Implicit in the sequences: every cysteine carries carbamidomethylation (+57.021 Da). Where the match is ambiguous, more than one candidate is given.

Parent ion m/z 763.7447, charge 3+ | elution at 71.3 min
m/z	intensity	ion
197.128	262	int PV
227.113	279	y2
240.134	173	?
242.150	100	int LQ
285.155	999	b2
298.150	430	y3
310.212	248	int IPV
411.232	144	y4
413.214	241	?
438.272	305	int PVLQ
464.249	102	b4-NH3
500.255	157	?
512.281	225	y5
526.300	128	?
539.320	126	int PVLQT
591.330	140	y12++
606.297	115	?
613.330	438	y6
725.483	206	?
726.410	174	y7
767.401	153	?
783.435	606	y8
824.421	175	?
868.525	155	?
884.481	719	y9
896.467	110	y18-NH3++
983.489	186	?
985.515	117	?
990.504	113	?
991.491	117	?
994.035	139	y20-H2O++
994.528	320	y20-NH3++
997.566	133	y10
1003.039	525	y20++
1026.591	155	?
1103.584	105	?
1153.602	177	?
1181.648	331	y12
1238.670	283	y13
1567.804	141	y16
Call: [+43.0058]-QIPVLQTNNGPSLTGLTTIAAH, high, 99%
Modifications: carbamylation on the N-terminus
Formula: C99H165N29O33
Theoretical neutral mass: 2288.2125 Da
Error: -0.1 ppm
Matched intensity: 75%
Cleavages seen: 13 of 21
Source protein: Eukaryotic translation elongation factor 1 epsilon-1 (EEF1E1, O43324)
Protein positions: 29-50
Protein's organism: Homo sapiens
Precursor neutral mass: 2288.212 Da

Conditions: Organism(s): Homo sapiens. Conditions of this sample: strain: BT-474; material: cultured breast cancer cells; extract: full proteome, hydrophilic strong anion exchange fractionation; fraction: 4. Ion dissociation was performed by HCD.